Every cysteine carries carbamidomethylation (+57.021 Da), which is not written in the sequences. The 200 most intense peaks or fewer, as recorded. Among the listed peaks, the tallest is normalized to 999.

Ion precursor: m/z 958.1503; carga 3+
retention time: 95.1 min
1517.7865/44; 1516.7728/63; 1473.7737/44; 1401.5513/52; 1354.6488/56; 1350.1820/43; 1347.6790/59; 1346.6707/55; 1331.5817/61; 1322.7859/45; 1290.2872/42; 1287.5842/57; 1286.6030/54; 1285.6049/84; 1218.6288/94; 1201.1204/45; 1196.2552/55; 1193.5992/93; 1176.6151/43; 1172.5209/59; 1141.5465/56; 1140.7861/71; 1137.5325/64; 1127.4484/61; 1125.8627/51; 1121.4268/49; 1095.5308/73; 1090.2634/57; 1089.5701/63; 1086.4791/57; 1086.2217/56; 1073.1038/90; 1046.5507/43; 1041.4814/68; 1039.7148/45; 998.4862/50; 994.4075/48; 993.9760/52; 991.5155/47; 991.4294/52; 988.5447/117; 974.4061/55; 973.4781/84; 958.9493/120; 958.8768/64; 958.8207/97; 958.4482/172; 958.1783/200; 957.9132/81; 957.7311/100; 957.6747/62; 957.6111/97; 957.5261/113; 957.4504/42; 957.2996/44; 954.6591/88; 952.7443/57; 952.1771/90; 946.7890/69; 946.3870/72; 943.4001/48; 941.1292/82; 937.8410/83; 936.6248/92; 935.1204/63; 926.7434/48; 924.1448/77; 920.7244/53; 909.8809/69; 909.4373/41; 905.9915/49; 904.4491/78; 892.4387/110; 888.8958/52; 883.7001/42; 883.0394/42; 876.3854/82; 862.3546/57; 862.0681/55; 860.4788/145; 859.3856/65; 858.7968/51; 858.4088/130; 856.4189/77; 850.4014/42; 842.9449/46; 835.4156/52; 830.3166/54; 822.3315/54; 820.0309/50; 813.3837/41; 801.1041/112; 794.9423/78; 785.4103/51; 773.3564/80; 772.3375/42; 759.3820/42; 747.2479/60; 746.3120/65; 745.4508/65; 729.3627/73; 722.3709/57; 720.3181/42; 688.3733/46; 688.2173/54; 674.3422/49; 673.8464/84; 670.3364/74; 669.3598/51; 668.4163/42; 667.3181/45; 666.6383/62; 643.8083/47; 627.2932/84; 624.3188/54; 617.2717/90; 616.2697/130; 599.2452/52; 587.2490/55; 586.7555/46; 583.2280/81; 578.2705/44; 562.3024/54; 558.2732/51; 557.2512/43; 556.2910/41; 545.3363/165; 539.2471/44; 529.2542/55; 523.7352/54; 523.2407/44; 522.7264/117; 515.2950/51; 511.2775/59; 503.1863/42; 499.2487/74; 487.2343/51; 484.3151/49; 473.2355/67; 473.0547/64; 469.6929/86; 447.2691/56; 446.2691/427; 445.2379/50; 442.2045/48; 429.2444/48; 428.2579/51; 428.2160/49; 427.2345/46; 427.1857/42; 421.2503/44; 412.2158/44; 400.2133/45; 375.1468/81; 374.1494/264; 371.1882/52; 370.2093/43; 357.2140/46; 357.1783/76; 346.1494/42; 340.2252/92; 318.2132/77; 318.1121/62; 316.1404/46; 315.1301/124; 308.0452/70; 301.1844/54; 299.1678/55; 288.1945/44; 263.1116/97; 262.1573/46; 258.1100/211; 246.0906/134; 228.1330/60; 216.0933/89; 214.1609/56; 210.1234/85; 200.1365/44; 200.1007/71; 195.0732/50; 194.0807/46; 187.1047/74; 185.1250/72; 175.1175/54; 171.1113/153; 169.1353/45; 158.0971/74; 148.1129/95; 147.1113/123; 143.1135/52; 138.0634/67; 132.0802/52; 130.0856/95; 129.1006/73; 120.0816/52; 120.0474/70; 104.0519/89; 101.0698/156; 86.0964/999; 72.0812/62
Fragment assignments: 147.1113 y1+ +K, 318.2132 y2+ +K[Carbamyl], 446.2691 y3+ +Q, 545.3363 y4+ +V, 745.4508 y6+ +SL, 860.4788 y7+ +D, 988.5447 y8+ +Q, 1089.5701 y9+ +T, 1218.6288 y10+ +E, 1346.6707 y11+ +Q, 673.8464 y11++, 1516.7728 y13+ +GL, 1193.5992 y21++, 246.0906 b2+ +MN, 374.1494 b3+ +Q, 487.2343 b4+ +I, 616.2697 b5+ +E, 858.4088 b7+ +EL, 1172.5209 b10+ +DAQ, 1285.6049 b11+ +I, 129.1006 y1-H2O+, 130.0856 y1-NH3+, 301.1844 y2-NH3+, 428.2579 y3-H2O+, 429.2444 y3-NH3+, 785.4103 y14-H2O++, 905.9915 y16-H2O++, 599.2452 b5-NH3+, 1354.6488 b24-H2O++, 346.1494 a3+, 299.1678 internal GLQ, 315.1301 internal DAQ, 370.2093 internal QIAG, 371.1882 internal QIE, 72.0812 imm. V, 86.0964 imm. L/I, 101.0698 imm. Q, 104.0519 imm. M, 447.2691 y3+ isotope, 617.2717 b5+ isotope, 674.3422 y11++ isotope, 1286.6030 b11+ isotope, 1347.6790 y11+ isotope, 1517.7865 y13+ isotope
Candidates: {"MNQIEELDAQIAGLQETQDSLVQK[Carbamyl]K": "90%"}
Modifications: carbamylation on K24
Molecular formula: C120H202N34O45S
Monoisotopic mass: 2871.4284 Da
Explained intensity: 33%
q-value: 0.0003
Protein match: Phage-shock protein (pspA, I3R7X6)
Protein positions: 98-122
Organism: Haloferax mediterranei
Neutral mass: 2871.429 Da
Order not fixed by the main ion series: M1-N2, E6-L7, D8-Q10, G13-L14, S20-L21

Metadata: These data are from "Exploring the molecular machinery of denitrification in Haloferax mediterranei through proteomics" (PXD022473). Species: Haloferax mediterranei ATCC 33500. The sample: strain: R-4 (ATCC 33500); material: membrane fraction (detergent micelles); genotype: wild type; treatment: anaerobic with 50 mM nitrate (denitrifying); time: 6 days anaerobic incubation; medium: 20% salt water with 0.5% yeast extract; extract: Triton X-100 solubilised membrane proteins; method: reversed-phase peptide LC, positive ESI QTOF, Auto MS/MS. Proteolytic enzyme: trypsin. The experiment used CID for fragmentation.